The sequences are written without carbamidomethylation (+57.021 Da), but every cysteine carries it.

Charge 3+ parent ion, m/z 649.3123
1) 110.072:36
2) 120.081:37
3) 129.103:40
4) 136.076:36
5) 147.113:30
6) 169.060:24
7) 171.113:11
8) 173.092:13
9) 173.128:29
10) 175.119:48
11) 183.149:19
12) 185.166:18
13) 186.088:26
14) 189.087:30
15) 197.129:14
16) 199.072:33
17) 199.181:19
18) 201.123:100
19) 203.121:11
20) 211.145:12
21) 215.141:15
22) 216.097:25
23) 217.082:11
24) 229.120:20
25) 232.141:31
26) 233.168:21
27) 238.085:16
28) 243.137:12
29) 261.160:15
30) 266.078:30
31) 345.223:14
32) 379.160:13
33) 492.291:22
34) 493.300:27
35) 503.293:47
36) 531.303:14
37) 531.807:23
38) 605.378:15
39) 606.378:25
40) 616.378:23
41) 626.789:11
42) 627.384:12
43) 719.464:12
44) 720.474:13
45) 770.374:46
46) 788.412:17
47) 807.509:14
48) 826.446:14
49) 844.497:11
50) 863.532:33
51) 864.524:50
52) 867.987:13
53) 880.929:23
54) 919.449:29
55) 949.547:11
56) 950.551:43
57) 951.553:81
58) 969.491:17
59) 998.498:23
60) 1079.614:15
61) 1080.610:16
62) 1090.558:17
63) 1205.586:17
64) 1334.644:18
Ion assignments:
y1 +R 175.119
y4 +SQL 503.293
y5 +L 616.378
y7 +DL 844.497
y9 +MD 1090.558
y10 +D 1205.586
y15++ 880.929
b2 +GQ 186.088
b2-NH3 169.060
Candidates, best first:
- GQPSNKEDMDDLLSQLR (confidence 99%)
Modifications: none
Theoretical neutral mass: 1944.9211 Da
Precursor error: -3.1 ppm
Explained intensity: 15%
Bond coverage: 7 of 16
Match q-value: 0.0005
From protein: Nucleoprotein TPR (TPR, A0AAA9T4R9)
Residues: 1000-1016
Taxon: Bos taurus
Precursor neutral mass: 1944.915 Da
Stretches of unproven order: G1-Q2, P3-E7, M9-D10, D11-L12, S14-L16

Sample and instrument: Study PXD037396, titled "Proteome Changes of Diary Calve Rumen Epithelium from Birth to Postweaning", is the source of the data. Derived from Bos taurus. Conditions of this sample: strain: Holstein; material: rumen epithelium. The enzyme used for digestion was trypsin. Spectra were recorded on Q Exactive HF using HCD fragmentation.